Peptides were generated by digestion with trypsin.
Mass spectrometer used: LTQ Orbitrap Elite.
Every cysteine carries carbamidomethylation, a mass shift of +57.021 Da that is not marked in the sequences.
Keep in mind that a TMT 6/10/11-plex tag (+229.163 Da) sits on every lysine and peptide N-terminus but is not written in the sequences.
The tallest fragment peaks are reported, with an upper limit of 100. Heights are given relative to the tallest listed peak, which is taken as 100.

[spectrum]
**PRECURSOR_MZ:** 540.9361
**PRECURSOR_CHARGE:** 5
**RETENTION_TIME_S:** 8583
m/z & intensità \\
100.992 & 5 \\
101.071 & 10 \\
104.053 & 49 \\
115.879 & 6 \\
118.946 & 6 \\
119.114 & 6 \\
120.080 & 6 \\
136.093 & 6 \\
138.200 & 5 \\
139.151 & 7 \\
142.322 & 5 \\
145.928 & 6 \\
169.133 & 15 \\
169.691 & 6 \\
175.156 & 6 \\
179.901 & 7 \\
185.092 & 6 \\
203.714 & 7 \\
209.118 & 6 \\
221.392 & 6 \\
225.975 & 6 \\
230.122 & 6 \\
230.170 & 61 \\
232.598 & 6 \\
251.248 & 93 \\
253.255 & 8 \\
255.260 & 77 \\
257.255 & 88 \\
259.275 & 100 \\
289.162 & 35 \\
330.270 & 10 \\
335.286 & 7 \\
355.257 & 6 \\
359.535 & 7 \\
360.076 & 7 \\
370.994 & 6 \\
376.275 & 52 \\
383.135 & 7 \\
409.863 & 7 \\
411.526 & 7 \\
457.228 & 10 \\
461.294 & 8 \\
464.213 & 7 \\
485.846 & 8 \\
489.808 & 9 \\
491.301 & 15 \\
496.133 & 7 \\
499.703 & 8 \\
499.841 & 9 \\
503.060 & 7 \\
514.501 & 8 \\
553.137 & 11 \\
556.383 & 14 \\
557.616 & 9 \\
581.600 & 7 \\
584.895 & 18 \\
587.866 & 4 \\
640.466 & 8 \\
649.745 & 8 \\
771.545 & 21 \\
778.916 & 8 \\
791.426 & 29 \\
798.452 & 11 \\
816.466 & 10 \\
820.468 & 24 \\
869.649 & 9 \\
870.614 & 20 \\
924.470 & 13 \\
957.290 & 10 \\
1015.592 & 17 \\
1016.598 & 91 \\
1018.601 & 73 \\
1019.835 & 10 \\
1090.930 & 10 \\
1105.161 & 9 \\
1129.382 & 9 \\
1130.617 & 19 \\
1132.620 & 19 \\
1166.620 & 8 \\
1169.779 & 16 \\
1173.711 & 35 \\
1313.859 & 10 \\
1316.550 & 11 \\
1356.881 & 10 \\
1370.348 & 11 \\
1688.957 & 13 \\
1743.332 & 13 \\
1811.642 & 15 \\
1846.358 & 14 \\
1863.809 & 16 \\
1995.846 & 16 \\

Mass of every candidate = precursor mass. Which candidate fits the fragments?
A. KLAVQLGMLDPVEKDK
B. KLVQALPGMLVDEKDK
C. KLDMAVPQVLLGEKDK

A

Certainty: almost certain
Explained peaks:
ion	m/z
immonium Q	101.071
immonium M	104.053
whole tag	230.170
y1	376.275
y2	491.301
b5++	499.841
b6++	556.383
b7++	584.895
b3	771.545
b4	870.614
y6	1173.711